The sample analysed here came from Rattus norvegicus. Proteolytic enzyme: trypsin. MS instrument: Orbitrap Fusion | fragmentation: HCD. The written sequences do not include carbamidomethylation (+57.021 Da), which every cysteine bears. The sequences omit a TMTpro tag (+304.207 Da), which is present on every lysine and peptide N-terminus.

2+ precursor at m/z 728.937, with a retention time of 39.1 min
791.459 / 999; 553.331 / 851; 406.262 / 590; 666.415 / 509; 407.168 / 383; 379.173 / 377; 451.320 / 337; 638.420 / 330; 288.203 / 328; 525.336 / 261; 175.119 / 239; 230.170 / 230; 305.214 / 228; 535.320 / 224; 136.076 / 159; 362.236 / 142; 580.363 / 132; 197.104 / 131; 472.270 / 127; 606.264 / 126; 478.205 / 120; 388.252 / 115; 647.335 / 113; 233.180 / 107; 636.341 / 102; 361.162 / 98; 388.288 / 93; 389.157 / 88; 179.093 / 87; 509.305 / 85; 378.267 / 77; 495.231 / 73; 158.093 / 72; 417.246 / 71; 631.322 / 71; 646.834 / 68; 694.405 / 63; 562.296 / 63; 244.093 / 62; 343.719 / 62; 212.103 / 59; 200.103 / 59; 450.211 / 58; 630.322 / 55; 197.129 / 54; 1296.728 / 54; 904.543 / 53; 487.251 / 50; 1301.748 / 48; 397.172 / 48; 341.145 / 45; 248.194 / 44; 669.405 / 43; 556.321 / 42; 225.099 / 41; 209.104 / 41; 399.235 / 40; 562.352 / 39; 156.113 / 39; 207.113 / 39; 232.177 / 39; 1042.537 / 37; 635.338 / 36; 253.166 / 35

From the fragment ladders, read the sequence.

Precursor neutral mass is 1455.859 Da (m/z 728.937, charge state 2+).

The y ladder begins at 19.018 (water plus a proton) and is read from the C-terminus:
y1 451.320: +432.302 = K(+304.21)
y2 580.363: +129.043 = E
y3 694.405: +114.042 = N
y4 791.459: +97.054 = P
y5 904.543: +113.084 = L/I
How far from the last y ion to MH+? 552.32 = maybe F + T, after taking off the terminal +304.21; order not shown

b series (read from the N-terminus; start 1.007, a proton):
b1 406.262: +405.255 = T with the terminal +304.21
b2 553.331: +147.069 = F
b3 666.415: +113.084 = L/I

TFIPNEK matches; calculated mass 1455.858 Da. The steps do not tell L from I, so the letters chosen there are not shown by the ladders.

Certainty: 99%
Explained peaks:
212.103 → internal PN
244.093 → internal NE
305.214 → intact tag
341.145 → internal PNE
378.267 → a1
406.262 → b1
451.320 → y1
525.336 → a2
535.320 → b2-H2O
553.331 → b2
562.352 → y2-H2O
580.363 → y2
638.420 → a3
666.415 → b3
694.405 → y3
791.459 → y4
904.543 → y5